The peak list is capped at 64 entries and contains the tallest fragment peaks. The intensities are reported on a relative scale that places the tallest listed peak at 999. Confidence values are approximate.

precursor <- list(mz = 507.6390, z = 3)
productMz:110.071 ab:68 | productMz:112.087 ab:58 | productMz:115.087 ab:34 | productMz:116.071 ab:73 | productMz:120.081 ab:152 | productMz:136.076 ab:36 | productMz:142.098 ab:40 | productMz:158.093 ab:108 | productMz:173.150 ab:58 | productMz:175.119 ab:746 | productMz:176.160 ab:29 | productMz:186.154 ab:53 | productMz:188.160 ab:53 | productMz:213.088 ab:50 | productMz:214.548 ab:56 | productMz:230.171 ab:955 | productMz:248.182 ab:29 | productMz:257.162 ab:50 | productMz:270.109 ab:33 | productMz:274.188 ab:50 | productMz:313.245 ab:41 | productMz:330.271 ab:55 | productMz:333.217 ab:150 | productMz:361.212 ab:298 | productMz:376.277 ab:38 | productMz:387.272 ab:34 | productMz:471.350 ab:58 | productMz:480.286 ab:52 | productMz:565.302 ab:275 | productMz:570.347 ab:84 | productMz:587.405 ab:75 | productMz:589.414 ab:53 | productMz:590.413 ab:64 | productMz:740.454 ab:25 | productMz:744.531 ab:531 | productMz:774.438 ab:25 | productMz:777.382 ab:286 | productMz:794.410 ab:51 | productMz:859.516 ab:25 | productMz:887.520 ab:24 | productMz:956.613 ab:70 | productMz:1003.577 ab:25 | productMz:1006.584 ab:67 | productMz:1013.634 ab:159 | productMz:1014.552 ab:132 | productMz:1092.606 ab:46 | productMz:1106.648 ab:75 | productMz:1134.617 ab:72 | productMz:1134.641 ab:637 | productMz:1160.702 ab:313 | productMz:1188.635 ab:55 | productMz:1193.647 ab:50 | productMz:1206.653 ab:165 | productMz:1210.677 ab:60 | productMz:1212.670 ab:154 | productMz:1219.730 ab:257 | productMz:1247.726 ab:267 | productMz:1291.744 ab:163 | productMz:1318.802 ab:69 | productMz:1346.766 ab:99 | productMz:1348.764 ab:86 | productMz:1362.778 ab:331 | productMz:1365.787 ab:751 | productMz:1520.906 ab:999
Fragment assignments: y1+ +R 175.119, y2+ +V 274.188, y3+ +L 387.272, y4+ +K(+229.16) 744.531, y6+ +PD 956.613, y7+ +G 1013.634, y8+ +F 1160.702, b1+ +(+229.16)-M 361.212, b3+ +FG 565.302, b5+ +PD 777.382, b6+ +K(+229.16) 1134.641, b7+ +L 1247.726, y1-NH3+ 158.093, y2-NH3+ 257.162, a1+ 333.217, a2+ 480.286, a6+ 1106.648, a7+ 1219.730, precursor+ 1520.906, internal-PD 213.088, internal-GPD 270.109, internal-K(+229.16)L 471.350, internal-PDK(+229.16) 570.347, immonium R-NH3 112.087, immonium F 120.081, intact tag 230.171
Likeliest peptide: (+229.16)-MFGPDK(+229.16)LVR (prob. 99%)
Chemical formula: C64[13C]8H119N15[15N]2O16S
Calculated monoisotopic mass: 1519.8951 Da
Precursor error: +0.1 ppm
Bonds covered: 7 of 8
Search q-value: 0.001
Protein match: DNA repair protein XRCC1 (XRCC1, P18887)

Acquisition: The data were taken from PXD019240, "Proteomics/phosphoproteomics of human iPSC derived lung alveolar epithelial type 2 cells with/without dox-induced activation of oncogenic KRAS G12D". In terms of species, the sample is from Homo sapiens. The sample: strain: iPSC line with NKX2-1 GFP and SFTPC tdTomato reporters; material: iPSC-derived alveolar epithelial type 2 cells; genotype: doxycycline-inducible KRAS G12D in AAVS1; extract: whole proteome; tmt mix: doxycycline vs vehicle. Digestion enzyme: trypsin. MS/MS acquired on Q Exactive HF-X. The peak lists were processed by MaxQuant, which moves fragments of known charge to their 1+ m/z.